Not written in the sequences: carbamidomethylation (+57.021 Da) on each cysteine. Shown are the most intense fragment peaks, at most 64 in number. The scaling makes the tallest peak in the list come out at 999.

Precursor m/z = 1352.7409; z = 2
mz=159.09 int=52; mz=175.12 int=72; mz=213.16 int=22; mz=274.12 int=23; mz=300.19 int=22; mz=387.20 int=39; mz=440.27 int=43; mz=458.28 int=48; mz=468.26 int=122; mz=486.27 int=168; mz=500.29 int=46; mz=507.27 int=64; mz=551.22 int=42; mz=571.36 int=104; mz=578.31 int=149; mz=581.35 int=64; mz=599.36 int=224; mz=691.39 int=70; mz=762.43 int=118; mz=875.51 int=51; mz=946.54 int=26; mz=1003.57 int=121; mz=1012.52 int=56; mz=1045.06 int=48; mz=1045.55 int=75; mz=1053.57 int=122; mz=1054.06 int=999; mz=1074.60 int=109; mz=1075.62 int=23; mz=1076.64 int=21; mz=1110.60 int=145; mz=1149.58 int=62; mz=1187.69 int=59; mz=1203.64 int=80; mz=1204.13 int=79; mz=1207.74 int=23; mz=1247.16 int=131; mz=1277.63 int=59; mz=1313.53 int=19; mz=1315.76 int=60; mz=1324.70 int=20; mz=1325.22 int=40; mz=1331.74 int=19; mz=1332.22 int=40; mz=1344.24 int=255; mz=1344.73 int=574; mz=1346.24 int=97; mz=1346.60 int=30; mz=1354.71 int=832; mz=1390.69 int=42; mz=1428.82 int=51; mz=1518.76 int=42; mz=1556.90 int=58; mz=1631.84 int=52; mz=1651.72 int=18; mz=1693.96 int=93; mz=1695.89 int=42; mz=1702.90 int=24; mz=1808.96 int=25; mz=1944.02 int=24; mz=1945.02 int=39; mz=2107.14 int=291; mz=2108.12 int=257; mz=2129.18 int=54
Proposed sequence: VLSWIPSNNHQLQLAGALAIANFAR (confidence 0.99)
Modified residues: none; Molecular formula: C123H194N36O33; Monoisotopic mass: 2703.4609 Da; Bonds covered: 18 of 24; Protein: Rap1 GTPase-GDP dissociation stimulator 1 (RAP1GDS1, P52306); Protein positions: 321-345; Protein's organism: Homo sapiens; Measured neutral mass: 2703.467 Da; Stretches of unproven order: V1-L2, P6-N9, N22-A24
Interpreted peaks: 175.12 [y1] | 507.27 [y4] | 578.31 [y5] | 691.39 [y6] | 762.43 [y7] | 875.51 [y8] | 946.54 [y9] | 1003.57 [y10] | 1074.60 [y11] | 1187.69 [y12] | 1315.76 [y13] | 1428.82 [y14] | 1556.90 [y15] | 1693.96 [y16] | 1053.57 [y20^2] | 213.16 [b2] | 300.19 [b3] | 486.27 [b4] | 599.36 [b5] | 1045.06 [y20-NH3^2] | 468.26 [b4-H2O] | 581.35 [b5-H2O] | 458.28 [a4] | 571.36 [a5] | 1344.24 [parent-NH3^2] | 387.20 [internal LSW] | 500.29 [internal LSWI] | 159.09 [imm W] | 1045.55 [y20-NH3^2 iso1]

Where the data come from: Organism(s): Homo sapiens. Enzymatic digestion was performed using trypsin. The fragments were produced by HCD.